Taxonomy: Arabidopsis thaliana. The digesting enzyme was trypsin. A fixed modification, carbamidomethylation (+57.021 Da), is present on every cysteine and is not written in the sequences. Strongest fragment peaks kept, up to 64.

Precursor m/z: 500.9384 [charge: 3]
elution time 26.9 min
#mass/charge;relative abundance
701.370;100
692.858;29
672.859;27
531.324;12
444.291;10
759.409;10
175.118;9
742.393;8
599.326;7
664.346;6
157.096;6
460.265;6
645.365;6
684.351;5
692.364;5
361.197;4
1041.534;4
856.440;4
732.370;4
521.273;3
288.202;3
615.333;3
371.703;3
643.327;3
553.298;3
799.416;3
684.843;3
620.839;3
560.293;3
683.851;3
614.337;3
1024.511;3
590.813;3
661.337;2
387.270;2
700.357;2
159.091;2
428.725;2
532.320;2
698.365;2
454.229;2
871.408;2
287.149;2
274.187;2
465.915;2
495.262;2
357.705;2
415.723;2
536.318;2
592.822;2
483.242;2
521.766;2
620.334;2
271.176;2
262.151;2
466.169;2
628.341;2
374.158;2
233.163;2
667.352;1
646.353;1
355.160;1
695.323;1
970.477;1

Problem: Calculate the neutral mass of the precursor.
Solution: Evaluating 3 × (m/z − 1.00728) gives 1499.793 Da.

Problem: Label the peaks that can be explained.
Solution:
175.118,y1 +R
288.202,y2 +L
387.270,y3 +V
444.291,y4 +G
531.324,y5 +S
645.365,y6 +N
759.409,y8 +GG
1041.534,y11 +PGQ
521.273,y11²⁺
599.326,y12²⁺ +R
672.859,y13²⁺ +F
701.370,y14²⁺ +G
157.096,b2 +VG
460.265,b4 +FR
614.337,b6 +PG
742.393,b7 +Q
371.703,b7²⁺
799.416,b8 +G
856.440,b9 +G
428.725,b9²⁺
970.477,b10 +N
271.176,y2-NH3
628.341,y6-NH3
1024.511,y11-NH3
590.813,y12-NH3²⁺
664.346,y13-NH3²⁺
692.364,y14-H2O²⁺
692.858,y14-NH3²⁺
495.262,parent-NH3³⁺
361.197,internal-GFR

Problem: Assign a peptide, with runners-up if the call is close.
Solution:
- VGFRPGQGGNSGVLR (secure, 99%)

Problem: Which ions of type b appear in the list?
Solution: b2, b4, b6, b7, b8, b9 and b10.

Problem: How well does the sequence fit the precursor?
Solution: Calculated m/z 500.9392 implies an error of -1.6 ppm.

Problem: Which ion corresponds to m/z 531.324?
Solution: The peak at m/z 531.324 is assigned to y5, which represents the last 5 residues (SGVLR), charge 1+.